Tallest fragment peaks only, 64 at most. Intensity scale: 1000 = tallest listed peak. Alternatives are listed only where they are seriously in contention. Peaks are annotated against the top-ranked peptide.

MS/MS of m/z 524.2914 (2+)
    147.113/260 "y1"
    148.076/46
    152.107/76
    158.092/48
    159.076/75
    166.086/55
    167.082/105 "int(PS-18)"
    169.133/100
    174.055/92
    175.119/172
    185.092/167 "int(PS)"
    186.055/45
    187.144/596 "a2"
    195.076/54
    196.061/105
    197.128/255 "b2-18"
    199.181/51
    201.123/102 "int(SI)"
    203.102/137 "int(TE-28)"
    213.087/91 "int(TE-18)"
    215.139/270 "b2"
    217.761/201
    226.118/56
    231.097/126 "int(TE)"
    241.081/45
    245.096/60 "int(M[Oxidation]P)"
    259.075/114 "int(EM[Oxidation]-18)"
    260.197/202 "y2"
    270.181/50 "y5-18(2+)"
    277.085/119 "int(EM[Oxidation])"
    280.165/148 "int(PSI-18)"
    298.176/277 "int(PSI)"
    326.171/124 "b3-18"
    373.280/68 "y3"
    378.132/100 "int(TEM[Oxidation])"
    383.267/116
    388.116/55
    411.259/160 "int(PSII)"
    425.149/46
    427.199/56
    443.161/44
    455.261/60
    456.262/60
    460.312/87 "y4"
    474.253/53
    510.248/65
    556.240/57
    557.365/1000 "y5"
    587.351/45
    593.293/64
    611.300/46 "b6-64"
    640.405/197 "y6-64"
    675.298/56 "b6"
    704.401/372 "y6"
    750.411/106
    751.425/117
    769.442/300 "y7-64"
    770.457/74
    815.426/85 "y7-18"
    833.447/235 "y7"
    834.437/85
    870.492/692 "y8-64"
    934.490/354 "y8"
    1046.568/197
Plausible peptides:
1. ITEM[Oxidation]PSIIK (confident, 99%)
Mods: oxidation on M4
Theoretical neutral mass: 1046.5682 Da
Precursor mass error: +0.1 ppm
Intensity explained: 73%
Cleavages seen: 8 of 8
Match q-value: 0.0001
Observed mass: 1046.568 Da

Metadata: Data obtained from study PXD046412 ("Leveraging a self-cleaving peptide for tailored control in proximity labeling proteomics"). In terms of species, the sample is from Homo sapiens. The study tests a T2A self-cleaving peptide and a non-cleavable mutant as matched controls for TurboID proximity labeling, so that the protein of interest is present in both experimental and control setups. It is applied to find interactors of the glucocorticoid receptor and the SARS-CoV-2 nucleocapsid and NSP7 proteins in doxycycline-inducible human cells. Conditions of this sample: material: cells; extract: streptavidin pull-down of biotinylated proteins. Protein cleavage by trypsin. MS/MS acquired on Q Exactive HF. The software merged each recognised isotope cluster into one peak at charge 1.